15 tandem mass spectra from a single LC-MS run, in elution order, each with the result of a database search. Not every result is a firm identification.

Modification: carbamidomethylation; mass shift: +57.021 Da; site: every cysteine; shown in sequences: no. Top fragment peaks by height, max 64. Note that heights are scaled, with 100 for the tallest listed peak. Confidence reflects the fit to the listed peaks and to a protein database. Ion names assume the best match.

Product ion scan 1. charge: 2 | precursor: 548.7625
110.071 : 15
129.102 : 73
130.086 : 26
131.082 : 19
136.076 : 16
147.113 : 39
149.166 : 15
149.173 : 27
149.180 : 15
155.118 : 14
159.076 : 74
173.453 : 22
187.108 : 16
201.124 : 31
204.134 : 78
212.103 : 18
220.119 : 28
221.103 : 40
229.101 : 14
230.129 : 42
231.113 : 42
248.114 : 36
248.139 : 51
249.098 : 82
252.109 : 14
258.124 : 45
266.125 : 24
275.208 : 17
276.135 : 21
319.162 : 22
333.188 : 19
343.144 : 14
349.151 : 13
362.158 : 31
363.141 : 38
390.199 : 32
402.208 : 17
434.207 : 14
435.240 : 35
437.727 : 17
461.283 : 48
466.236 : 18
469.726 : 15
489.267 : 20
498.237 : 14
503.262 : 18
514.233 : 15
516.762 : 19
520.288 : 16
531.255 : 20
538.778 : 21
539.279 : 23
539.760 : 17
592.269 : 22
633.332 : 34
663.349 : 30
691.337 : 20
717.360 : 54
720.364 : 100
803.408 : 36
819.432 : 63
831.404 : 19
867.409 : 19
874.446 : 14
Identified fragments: 147.11: y1, 204.13: y2, 319.16: y3, 390.20: y4, 489.27: y5, 717.36: y7, 831.40: y8, 266.13: b2, 129.10: y1-H2O, 130.09: y1-NH3, 187.11: y2-NH3, 248.11: b2-H2O, 249.10: b2-NH3, 362.16: b3-H2O, 363.14: b3-NH3, 539.76: precursor-H2O^2, 343.14: internal NPM, 514.23: internal PMVAD, 110.07: immonium H
Putative peptide: QHNPMVADGK
Confidence in the match: 98%
Explained intensity: 35%; Stretches of unproven order: Q1-H2, P4-M5

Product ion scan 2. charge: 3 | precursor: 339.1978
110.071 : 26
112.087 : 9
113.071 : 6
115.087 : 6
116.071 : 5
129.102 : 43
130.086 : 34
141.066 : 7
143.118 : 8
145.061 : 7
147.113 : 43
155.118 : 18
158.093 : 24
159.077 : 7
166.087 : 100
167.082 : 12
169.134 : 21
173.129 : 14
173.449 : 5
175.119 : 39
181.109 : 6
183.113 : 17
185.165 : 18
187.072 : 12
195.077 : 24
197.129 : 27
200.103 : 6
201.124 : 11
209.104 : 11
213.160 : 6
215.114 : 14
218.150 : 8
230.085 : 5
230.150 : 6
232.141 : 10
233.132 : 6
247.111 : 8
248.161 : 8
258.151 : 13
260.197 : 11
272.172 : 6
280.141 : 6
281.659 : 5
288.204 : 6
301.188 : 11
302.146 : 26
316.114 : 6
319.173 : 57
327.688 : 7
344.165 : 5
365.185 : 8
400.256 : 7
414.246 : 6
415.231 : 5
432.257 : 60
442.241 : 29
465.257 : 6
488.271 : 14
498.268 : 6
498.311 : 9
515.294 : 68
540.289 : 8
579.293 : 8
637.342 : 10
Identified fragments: no assignments
Putative peptide: unidentified

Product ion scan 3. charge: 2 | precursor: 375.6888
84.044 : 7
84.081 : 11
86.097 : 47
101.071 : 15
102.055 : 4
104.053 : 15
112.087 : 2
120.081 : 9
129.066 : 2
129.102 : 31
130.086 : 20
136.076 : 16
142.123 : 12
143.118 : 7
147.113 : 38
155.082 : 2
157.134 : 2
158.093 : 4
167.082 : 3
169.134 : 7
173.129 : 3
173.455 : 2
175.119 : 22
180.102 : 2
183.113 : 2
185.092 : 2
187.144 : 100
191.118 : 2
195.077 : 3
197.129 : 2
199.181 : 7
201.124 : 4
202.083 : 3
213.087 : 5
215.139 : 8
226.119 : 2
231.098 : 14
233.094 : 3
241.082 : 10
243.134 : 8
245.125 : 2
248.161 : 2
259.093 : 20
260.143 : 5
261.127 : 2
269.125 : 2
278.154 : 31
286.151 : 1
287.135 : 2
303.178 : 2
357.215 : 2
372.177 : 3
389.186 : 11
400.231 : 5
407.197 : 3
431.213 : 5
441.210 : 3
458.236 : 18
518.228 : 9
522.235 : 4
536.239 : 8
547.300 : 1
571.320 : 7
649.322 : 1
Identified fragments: no assignments
Putative peptide: no confident match

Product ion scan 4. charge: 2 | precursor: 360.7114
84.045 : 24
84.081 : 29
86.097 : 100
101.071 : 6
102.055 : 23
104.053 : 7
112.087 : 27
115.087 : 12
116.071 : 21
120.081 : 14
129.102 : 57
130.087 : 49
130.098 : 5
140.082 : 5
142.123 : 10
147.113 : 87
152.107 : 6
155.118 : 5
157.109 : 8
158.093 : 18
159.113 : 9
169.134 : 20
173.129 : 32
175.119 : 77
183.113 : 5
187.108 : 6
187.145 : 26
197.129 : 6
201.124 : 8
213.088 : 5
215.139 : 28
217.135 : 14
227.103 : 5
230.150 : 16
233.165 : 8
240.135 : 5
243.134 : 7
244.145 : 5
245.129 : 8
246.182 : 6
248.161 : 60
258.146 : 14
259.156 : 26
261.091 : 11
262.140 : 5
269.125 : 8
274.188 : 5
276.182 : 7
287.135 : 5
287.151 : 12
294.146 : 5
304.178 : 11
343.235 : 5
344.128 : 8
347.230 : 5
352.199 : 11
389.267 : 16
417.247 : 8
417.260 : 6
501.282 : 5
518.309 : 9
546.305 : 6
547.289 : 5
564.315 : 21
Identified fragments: no assignments
Putative peptide: no confident match

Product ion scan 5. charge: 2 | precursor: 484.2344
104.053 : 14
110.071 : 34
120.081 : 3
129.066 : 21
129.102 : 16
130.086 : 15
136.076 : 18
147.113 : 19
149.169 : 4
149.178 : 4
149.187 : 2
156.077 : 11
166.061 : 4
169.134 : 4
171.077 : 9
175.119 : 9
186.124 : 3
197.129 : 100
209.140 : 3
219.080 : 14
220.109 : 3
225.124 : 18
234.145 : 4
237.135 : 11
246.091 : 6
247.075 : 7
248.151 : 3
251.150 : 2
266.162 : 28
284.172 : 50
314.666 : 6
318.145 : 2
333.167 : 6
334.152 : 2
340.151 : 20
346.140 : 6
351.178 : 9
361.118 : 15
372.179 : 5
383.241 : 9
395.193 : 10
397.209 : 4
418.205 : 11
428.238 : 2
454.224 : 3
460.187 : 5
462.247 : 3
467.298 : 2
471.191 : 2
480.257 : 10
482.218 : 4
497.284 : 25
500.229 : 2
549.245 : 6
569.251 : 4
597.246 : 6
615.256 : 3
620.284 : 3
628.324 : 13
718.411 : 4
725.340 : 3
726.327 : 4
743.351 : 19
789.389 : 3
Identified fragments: no assignments
Putative peptide: no reliable match

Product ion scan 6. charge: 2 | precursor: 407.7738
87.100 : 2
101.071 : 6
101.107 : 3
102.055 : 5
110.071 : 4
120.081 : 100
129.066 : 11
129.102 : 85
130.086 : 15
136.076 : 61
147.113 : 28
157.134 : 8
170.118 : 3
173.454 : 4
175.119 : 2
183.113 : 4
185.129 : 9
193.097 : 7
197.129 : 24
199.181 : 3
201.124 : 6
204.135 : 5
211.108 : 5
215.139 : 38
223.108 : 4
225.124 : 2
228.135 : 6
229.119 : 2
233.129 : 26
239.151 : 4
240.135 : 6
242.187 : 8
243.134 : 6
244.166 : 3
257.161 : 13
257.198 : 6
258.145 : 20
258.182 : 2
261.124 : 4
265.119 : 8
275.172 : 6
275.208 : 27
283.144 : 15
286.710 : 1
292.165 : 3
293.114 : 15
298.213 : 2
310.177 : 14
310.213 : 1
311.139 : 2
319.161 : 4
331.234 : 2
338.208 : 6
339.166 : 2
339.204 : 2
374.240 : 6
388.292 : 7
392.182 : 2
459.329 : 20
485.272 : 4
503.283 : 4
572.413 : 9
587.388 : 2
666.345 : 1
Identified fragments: 147.11: y1, 275.21: y2, 388.29: y3, 459.33: y4, 572.41: y5, 286.71: y5^2, 243.13: b2, 129.10: y1-H2O, 130.09: y1-NH3, 257.20: y2-H2O, 258.18: y2-NH3, 225.12: b2-H2O, 338.21: b3-H2O, 102.06: a1, 215.14: a2, 298.21: internal IIA, 101.11: immonium K
Putative peptide: EIIAIKK
Confidence in the match: 65%
Lower-ranked matches: EILALKK (25%)
These differ only by I and L, which have the same mass.

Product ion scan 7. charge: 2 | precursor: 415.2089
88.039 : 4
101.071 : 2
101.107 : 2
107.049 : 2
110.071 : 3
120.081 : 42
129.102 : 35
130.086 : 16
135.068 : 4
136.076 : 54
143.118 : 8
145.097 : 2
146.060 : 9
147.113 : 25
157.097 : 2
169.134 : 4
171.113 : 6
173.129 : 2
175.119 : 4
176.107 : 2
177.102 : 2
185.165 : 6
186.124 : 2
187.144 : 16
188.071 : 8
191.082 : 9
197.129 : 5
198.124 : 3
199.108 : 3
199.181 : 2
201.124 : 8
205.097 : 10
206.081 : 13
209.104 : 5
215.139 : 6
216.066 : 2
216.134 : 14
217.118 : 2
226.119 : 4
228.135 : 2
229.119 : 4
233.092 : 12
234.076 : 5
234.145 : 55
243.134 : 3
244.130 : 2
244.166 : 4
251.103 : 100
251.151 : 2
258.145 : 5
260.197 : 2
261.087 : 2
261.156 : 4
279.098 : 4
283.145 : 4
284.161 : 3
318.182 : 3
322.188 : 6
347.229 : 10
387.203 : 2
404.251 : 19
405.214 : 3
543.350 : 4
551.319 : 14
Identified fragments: 147.11: y1, 234.15: y2, 347.23: y3, 404.25: y4, 551.32: y5, 279.10: b2, 129.10: y1-H2O, 130.09: y1-NH3, 216.13: y2-H2O, 217.12: y2-NH3, 261.09: b2-H2O, 88.04: a1, 251.10: a2, 143.12: internal GI-CO, 171.11: internal GI, 173.13: internal IS-CO, 177.10: internal FG-CO, 201.12: internal IS, 205.10: internal FG, 258.15: internal GIS, 318.18: internal FGI, 405.21: internal FGIS, 101.11: immonium K, 120.08: immonium F, 136.08: immonium Y
Putative peptide: DYFGISK
Confidence in the match: 85%
Explained intensity: 72%; Stretches of unproven order: D1-Y2

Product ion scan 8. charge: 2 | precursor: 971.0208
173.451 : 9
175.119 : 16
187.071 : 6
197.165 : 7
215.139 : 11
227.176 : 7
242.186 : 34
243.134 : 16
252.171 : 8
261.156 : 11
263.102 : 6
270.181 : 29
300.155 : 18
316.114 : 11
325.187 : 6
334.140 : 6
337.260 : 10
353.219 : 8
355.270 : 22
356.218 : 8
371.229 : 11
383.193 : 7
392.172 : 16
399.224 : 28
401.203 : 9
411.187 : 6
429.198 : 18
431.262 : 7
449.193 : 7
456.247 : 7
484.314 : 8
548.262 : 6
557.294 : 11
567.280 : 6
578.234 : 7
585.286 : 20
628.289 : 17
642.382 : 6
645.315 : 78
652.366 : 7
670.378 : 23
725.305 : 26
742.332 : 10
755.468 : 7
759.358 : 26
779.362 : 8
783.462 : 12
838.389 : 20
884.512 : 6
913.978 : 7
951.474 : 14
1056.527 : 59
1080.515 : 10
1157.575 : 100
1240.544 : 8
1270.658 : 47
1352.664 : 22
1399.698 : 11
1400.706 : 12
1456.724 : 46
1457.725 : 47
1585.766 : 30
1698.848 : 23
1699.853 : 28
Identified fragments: no assignments
Putative peptide: unassigned
Several fragments fit a peptide of similar m/z: IKLEGEITSPINPGVGCR (2+, m/z 970.52): 175.12: y1, 242.19: b2, 355.27: b3, 392.17: y3, 484.31: b4, 548.26: y5, 645.32: y6, 670.38: b6, 759.36: y7, 783.46: b7, 884.51: b8, 1056.53: y10, 1157.58: y11, 1270.66: y12, 1399.70: y13, 1456.72: y14, 1585.77: y15, 1698.85: y16

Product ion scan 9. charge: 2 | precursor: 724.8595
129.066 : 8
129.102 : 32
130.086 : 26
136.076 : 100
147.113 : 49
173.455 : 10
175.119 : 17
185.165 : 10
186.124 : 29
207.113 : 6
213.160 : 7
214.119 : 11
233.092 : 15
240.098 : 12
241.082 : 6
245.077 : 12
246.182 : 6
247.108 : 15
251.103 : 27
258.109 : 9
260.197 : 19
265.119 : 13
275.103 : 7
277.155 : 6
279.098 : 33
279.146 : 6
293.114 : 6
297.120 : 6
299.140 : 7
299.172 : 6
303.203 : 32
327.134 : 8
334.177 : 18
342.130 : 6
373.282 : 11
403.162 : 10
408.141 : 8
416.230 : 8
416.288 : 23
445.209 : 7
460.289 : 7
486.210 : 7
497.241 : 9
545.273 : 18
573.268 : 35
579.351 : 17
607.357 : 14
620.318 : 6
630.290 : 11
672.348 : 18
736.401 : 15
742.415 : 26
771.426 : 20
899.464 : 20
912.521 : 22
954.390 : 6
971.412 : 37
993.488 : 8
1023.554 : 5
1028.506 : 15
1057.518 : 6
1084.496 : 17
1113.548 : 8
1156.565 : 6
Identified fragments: no assignments
Putative peptide: no peptide assigned
Several fragments fit a peptide of similar m/z: YDEQGIYYIGVK (2+, m/z 724.36): 147.11: y1, 246.18: y2, 279.10: b2, 303.20: y3, 408.14: b3, 416.29: y4, 579.35: y5, 742.42: y6, 912.52: y8

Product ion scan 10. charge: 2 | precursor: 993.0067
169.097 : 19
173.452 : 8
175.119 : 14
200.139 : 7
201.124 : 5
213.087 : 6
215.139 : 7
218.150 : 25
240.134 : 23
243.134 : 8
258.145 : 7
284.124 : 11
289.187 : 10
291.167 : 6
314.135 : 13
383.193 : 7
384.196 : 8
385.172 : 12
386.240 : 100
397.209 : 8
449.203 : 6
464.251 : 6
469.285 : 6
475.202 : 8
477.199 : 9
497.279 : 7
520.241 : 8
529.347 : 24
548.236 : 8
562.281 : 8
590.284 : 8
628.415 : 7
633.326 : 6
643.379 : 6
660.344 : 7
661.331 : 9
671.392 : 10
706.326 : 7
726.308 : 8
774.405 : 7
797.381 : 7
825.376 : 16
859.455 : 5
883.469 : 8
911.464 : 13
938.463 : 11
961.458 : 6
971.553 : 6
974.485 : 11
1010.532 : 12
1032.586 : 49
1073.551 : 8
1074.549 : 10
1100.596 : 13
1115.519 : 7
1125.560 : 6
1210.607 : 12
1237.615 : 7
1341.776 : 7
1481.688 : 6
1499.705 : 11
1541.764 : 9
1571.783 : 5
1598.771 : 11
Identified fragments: no assignments
Putative peptide: no confident match
Several fragments fit a peptide of similar m/z: APTDYLLHVDSETGVPAAK (2+, m/z 992.51): 169.10: b2, 218.15: y2, 289.19: y3, 385.17: b4, 386.24: y4, 548.24: b5, 643.38: y7, 774.41: b7, 859.46: y9, 911.46: b8, 974.49: y10, 1010.53: b9, 1073.55: y11, 1125.56: b10, 1210.61: y12, 1499.71: b14, 1598.77: b15

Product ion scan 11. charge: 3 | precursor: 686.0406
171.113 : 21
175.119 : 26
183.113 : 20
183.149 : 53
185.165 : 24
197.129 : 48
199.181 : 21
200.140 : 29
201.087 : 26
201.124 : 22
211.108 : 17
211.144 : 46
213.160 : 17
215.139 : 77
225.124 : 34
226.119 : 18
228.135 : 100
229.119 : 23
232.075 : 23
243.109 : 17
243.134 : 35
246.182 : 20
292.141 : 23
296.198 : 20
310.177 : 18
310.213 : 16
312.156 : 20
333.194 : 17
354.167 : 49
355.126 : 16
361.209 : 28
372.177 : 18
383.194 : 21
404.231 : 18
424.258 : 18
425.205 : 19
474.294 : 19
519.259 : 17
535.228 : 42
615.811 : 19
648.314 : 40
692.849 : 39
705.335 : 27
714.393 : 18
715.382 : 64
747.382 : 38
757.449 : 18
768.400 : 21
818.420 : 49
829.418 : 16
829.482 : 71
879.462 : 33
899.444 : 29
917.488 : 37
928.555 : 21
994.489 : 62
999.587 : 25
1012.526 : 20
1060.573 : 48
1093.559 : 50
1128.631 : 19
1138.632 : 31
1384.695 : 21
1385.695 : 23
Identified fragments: no assignments
Putative peptide: unassigned

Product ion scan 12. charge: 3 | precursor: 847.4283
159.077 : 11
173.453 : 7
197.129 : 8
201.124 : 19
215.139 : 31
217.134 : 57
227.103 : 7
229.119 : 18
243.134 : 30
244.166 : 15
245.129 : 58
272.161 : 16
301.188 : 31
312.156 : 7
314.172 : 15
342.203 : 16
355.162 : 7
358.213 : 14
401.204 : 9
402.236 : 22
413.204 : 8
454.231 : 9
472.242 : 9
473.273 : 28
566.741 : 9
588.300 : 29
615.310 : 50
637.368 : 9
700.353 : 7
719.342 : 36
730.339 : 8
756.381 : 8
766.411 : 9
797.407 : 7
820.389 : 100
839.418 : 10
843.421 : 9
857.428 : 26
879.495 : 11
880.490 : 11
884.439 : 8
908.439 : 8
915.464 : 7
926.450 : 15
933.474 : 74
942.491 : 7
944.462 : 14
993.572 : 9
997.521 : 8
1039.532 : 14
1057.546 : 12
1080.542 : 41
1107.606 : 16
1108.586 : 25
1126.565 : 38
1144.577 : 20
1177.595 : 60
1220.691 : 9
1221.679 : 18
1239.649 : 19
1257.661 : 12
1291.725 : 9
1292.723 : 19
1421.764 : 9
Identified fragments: no assignments
Putative peptide: no reliable match

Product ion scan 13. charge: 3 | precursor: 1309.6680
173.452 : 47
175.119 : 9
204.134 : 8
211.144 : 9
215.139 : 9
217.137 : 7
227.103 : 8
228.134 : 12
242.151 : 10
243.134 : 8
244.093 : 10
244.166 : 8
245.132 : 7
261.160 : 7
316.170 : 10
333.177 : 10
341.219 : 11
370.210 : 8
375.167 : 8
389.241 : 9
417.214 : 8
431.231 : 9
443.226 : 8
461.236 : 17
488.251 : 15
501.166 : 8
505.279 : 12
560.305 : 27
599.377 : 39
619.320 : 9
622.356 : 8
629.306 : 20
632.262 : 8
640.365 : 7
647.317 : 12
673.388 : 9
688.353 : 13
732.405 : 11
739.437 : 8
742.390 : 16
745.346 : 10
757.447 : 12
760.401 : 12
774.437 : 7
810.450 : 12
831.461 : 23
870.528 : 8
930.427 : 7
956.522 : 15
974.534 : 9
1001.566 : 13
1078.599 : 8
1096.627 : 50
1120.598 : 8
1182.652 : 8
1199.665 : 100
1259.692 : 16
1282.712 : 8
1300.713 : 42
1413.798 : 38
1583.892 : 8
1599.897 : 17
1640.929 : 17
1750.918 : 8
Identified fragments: no assignments
Putative peptide: no reliable match

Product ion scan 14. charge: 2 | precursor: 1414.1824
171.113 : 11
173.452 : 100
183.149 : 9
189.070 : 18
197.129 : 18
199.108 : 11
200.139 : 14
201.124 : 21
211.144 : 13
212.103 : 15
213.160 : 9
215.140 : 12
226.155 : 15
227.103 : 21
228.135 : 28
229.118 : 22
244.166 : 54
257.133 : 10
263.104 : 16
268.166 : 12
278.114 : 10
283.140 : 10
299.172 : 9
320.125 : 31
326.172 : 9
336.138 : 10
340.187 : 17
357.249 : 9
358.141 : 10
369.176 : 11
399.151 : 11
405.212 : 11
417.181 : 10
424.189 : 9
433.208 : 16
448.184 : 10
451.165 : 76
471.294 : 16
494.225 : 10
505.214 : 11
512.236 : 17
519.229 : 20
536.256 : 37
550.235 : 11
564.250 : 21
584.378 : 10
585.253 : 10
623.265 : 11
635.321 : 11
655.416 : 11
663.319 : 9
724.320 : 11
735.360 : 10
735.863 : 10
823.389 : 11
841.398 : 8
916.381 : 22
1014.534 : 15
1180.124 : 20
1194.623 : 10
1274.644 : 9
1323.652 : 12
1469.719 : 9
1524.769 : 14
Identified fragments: no assignments
Putative peptide: unknown

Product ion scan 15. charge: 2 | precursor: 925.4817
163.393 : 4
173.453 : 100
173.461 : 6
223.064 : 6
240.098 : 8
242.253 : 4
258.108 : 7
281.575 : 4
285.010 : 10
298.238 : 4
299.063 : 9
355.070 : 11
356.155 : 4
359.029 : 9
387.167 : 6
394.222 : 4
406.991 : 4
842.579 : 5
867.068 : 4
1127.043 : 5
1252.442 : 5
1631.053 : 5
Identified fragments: no assignments
Putative peptide: no peptide assigned

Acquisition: Material from Fusobacterium nucleatum subsp. nucleatum ATCC 23726 was analysed. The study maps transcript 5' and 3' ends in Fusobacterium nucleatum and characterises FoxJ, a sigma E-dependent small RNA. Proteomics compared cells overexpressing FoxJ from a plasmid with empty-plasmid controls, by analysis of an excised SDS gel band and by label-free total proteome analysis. The sample: strain: ATCC 23726; material: cells; genome: NZ_CP028109.1. Digestion protease: trypsin. For these measurements the instrument was Orbitrap Fusion and fragmentation was done by HCD.